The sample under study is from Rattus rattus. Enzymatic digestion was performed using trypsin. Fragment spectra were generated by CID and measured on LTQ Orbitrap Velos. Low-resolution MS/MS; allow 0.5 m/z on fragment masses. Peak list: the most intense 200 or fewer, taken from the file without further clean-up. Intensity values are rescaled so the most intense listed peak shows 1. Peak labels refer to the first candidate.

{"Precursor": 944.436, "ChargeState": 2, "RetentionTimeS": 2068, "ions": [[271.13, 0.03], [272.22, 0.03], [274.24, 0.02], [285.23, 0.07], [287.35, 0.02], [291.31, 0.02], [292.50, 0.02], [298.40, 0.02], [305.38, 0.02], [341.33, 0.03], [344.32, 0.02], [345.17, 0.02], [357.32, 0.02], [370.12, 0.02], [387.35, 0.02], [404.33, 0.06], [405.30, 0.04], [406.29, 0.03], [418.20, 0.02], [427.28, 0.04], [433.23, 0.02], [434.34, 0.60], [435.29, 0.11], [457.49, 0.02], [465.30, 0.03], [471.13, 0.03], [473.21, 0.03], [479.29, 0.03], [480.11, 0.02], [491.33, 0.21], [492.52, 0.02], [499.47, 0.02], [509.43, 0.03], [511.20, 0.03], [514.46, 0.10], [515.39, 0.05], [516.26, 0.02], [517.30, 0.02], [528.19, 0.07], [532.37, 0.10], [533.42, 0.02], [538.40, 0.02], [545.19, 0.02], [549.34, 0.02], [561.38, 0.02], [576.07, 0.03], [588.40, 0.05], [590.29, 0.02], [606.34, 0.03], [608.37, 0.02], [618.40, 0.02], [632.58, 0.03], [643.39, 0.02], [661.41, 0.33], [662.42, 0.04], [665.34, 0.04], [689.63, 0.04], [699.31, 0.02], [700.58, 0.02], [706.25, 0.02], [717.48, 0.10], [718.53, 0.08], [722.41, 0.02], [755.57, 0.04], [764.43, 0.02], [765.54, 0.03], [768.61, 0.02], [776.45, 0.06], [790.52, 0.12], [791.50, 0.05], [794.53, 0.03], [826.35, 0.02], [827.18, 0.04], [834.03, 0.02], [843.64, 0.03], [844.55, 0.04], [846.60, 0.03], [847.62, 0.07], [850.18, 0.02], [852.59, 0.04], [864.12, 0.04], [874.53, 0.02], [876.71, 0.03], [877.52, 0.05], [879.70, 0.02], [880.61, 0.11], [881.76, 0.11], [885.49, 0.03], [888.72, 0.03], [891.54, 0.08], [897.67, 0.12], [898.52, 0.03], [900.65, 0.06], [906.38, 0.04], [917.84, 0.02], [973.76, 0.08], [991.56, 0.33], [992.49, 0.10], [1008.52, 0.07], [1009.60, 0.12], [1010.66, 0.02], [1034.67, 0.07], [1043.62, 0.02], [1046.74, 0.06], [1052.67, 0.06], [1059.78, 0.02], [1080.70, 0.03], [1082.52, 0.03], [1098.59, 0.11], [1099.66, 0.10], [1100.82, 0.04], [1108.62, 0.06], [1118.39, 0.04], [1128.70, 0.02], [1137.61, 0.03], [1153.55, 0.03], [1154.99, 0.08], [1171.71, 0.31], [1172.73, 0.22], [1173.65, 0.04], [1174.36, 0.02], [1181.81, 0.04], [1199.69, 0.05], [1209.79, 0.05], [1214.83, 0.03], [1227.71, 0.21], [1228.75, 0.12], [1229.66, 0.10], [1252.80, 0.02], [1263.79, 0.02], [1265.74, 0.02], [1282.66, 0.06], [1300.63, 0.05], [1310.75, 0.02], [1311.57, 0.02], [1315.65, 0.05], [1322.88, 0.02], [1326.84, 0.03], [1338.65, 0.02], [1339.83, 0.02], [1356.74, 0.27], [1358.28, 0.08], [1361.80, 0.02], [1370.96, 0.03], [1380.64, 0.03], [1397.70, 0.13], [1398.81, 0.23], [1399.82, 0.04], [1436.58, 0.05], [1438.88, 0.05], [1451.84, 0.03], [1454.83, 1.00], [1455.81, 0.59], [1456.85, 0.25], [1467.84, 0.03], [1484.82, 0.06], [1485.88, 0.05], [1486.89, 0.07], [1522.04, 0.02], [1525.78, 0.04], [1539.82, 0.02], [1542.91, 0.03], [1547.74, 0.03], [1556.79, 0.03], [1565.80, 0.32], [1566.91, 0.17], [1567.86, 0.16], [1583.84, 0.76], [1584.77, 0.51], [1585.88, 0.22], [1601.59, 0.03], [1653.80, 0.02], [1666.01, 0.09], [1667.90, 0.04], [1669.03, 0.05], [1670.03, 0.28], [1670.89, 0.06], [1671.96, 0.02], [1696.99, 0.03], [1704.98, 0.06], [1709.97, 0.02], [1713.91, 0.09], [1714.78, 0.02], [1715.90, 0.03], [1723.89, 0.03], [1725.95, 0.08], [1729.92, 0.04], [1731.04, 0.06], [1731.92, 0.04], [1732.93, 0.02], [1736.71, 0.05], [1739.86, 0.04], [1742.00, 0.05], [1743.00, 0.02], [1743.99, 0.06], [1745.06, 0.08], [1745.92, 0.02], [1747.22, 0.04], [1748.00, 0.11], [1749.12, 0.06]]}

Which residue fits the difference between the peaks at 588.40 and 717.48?
The step is 129.08; glutamate (E) has residue mass 129.04 and matches it.

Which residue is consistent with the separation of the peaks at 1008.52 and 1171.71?
The gap comes to 163.19. The residue that fits is tyrosine (Y), residue mass 163.06.

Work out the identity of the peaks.
404.33,y3
434.34,b1
435.29,b1 M+1
491.33,b2
492.52,b2 M+1
514.46,y4-H2O
532.37,y4
533.42,y4 M+1
588.40,b3
661.41,y5
662.42,y5 M+1
717.48,b4
790.52,y6
791.50,y6 M+1
852.59,a5
880.61,b5
991.56,y7-NH3
992.49,y7-NH3 M+1
1008.52,y7
1080.70,b6-H2O
1098.59,b6
1171.71,y8
1172.73,y8 M+1
1227.71,b7
1228.75,b7 M+1
1282.66,y9-H2O
1300.63,y9
1356.74,b8
1397.70,y10
1454.83,y11
1455.81,y11 M+1
1467.84,b9-NH3
1484.82,b9
1485.88,b9 M+1
1585.88,b10
1713.91,b11
1714.78,b11 M+1

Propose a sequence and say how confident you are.
- [iTRAQ8plex]-EGPEYW[Dioxidation]EEQTQR (confidence 90%)

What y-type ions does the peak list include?
y3, y4, y5, y6, y7, y8, y9, y10 and y11.

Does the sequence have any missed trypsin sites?
Zero missed sites.